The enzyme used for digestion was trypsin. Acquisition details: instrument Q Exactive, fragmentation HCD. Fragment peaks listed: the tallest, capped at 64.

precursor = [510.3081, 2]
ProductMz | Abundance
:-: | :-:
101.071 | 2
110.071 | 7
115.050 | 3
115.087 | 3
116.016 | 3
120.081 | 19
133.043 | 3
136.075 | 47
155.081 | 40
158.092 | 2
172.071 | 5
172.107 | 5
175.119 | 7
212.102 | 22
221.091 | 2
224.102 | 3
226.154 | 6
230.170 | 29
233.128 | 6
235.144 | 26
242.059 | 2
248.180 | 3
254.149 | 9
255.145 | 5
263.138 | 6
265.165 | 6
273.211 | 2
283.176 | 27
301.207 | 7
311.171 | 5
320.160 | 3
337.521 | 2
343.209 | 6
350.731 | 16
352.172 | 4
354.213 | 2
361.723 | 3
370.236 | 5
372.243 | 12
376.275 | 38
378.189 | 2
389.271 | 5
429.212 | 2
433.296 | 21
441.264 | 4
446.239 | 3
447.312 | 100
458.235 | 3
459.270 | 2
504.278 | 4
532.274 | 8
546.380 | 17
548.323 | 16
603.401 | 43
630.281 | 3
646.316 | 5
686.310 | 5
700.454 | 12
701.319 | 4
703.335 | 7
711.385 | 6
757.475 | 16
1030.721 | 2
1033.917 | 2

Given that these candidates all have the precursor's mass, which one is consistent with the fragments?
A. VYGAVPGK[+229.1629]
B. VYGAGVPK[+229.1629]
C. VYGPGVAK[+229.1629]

C, peptide VYGPGVAK[+229.1629].

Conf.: almost certain, 99%
Peaks accounted for: [(136.08, "immonium Y"), (155.08, "GP internal"), (212.10, "GPG internal"), (221.09, "YG internal"), (230.17, "tag ion"), (235.14, "a2"), (254.15, "PGV internal"), (263.14, "b2"), (311.17, "GPGV internal"), (320.16, "b3"), (350.73, "y5++"), (376.28, "y1"), (447.31, "y2"), (546.38, "y3"), (603.40, "y4"), (700.45, "y5"), (757.48, "y6")]